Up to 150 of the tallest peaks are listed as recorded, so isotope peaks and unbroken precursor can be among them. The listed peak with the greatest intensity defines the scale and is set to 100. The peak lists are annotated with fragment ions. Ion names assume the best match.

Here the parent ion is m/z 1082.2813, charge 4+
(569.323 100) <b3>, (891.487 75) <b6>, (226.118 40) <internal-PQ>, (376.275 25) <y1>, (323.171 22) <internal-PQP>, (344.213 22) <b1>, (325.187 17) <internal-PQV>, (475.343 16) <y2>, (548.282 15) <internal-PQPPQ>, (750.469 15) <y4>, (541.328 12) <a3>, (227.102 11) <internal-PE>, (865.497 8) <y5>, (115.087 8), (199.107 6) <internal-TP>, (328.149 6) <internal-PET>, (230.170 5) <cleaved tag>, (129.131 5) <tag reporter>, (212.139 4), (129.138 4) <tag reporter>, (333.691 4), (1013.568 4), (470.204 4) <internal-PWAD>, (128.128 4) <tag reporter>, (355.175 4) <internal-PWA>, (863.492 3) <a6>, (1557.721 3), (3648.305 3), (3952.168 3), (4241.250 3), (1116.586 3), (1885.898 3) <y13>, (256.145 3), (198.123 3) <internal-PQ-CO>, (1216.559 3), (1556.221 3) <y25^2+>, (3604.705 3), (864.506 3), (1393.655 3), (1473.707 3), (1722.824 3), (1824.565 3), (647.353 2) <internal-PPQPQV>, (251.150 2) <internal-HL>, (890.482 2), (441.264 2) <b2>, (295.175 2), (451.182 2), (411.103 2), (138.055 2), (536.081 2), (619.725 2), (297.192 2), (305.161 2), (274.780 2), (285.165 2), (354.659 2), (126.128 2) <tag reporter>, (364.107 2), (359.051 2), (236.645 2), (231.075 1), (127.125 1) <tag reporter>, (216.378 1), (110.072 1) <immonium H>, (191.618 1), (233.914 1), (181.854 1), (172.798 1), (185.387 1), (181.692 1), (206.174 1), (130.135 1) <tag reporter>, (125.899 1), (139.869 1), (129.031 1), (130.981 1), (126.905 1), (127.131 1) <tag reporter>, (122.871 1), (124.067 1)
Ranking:
  [TMT6plex]-NPQPPQPQVPETPWADEGGSVYHLTDEDFDQFVK[TMT6plex] (confidence 0.90)
Modifications: a TMT 6/10/11-plex tag on the N-terminus and a TMT 6/10/11-plex tag on K34 | Cleavages seen: 10 of 33 | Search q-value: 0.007 | From protein: Protein disulfide-isomerase A5 (PDIA5, Q14554) | Position in protein: 258-291 | Protein's organism: Homo sapiens | Precursor neutral mass: 4325.096 Da

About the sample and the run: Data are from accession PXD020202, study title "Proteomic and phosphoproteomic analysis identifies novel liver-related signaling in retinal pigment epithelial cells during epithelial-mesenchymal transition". The biological material was derived from Homo sapiens. The sample: strain: hiPSC-derived retinal pigment epithelium (from IMR-90 fibroblast iPSCs); material: cells. The digest was prepared with trypsin. The data come from Q Exactive. Fragment peaks have been charge-reduced to 1+ wherever their charge could be determined.